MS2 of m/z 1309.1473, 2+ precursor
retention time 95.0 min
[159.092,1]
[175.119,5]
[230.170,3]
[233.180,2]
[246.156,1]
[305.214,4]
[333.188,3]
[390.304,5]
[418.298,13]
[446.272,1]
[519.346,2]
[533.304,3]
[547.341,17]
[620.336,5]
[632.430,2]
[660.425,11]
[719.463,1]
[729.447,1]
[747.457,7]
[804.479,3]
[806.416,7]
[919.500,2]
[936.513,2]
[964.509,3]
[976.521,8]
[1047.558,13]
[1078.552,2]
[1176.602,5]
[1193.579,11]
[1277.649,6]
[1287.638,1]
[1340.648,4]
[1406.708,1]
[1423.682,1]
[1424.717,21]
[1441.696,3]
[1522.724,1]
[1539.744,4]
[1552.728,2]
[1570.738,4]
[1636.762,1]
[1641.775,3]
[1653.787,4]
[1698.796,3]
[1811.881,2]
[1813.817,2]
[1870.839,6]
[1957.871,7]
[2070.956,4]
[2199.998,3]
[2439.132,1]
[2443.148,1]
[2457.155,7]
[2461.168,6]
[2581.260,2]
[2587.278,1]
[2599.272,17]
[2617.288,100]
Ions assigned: 175.119: y1 +R, 246.156: y2 +A, 333.188: y3 +S, 446.272: y4 +L, 533.304: y5 +S, 620.336: y6 +S, 806.416: y7 +W, 919.500: y8 +L, 976.521: y9 +G, 1047.558: y10 +A, 1176.602: y11 +E, 1277.649: y12 +T, 1424.717: y13 +F, 1539.744: y14 +D, 1653.787: y15 +N, 1813.817: y16 +C[Carbamidomethyl], 1870.839: y17 +G, 1957.871: y18 +S, 2070.956: y19 +L, 2199.998: y20 +E, 418.298: b1 +[TMTpro]-L, 547.341: b2 +E, 660.425: b3 +L, 747.457: b4 +S, 804.479: b5 +G, 964.509: b6 +C[Carbamidomethyl], 1078.552: b7 +N, 1193.579: b8 +D, 1340.648: b9 +F, 1441.696: b10 +T, 1570.738: b11 +E, 1641.775: b12 +A, 1698.796: b13 +G, 1811.881: b14 +L, 1406.708: y13-H2O, 1522.724: y14-NH3, 1636.762: y15-NH3, 729.447: b4-H2O, 1423.682: b10-H2O, 1552.728: b11-H2O, 390.304: a1, 519.346: a2, 632.430: a3, 719.463: a4, 936.513: a6, 2617.288: precursor, 159.092: imm W, 305.214: intact tag
Ranked matches: {"[TMTpro]-LELSGC[Carbamidomethyl]NDFTEAGLWSSLSAR": 0.99}
Modifications: a TMTpro tag on the N-terminus and carbamidomethylation on C6; Molecular formula: C107[13C]7H178N28[15N]2O38S; Theoretical neutral mass: 2616.2815 Da; Matched intensity: 89%; Protein: F-box/LRR-repeat protein 16 (Fbxl16, Q5MJ12); Position in protein: 223-243; Protein's organism: Rattus norvegicus; Residues whose order the peaks leave open: none

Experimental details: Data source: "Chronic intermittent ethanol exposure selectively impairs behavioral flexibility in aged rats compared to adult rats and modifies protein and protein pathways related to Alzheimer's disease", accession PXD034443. Sample: Rattus norvegicus. Experimental condition: material: hippocampus; time: aged (70 weeks old at start); tmt mix: ethanol gavage and water gavage rats; fraction: 3. The protease used was trypsin. The experiment used Q Exactive HF as its mass spectrometer.